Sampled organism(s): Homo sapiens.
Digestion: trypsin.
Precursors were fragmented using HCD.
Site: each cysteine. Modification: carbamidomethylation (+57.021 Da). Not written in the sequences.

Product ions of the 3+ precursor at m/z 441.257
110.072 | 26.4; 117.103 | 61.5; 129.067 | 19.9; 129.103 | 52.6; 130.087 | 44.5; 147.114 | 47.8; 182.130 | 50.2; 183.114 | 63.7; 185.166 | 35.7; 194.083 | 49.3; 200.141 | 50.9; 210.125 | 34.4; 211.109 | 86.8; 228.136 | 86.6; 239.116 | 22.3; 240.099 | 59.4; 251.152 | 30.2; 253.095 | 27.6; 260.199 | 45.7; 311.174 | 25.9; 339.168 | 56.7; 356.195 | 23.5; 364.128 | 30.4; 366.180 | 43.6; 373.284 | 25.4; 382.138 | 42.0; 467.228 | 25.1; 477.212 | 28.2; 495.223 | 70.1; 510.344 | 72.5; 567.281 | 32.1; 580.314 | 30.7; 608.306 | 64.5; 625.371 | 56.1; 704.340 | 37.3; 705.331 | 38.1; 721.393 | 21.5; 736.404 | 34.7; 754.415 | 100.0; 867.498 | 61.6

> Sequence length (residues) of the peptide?
11 residues long.

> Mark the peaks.
y1 +K at 147.114; y2 +L at 260.199; y3 +I at 373.284; y4 +H at 510.344; y5 +N(+0.98) at 625.371; y6 +E at 754.415; y7 +I at 867.498; b2 +VQ at 228.136; b3 +Q at 356.195; y1-H2O at 129.103; y1-NH3 at 130.087; y6-H2O at 736.404; b2-H2O at 210.125; b2-NH3 at 211.109; b3-NH3 at 339.168; a2 at 200.141; int. HI at 251.152; int. N(+0.98)H at 253.095; int. EN(+0.98)H-H2O at 364.128; int. N(+0.98)HI at 366.180; int. EN(+0.98)H at 382.138; int. IEN(+0.98)H at 495.223; imm(H) at 110.072

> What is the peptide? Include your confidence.
VQQVIEN(+0.98)HILK [99%]

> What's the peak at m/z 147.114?
Ion y1 is the peak at m/z 147.114: the last residue (K), charge 1+.

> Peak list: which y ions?
y1, y2, y3, y4, y5, y6 and y7.

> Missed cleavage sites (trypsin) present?
Zero missed sites.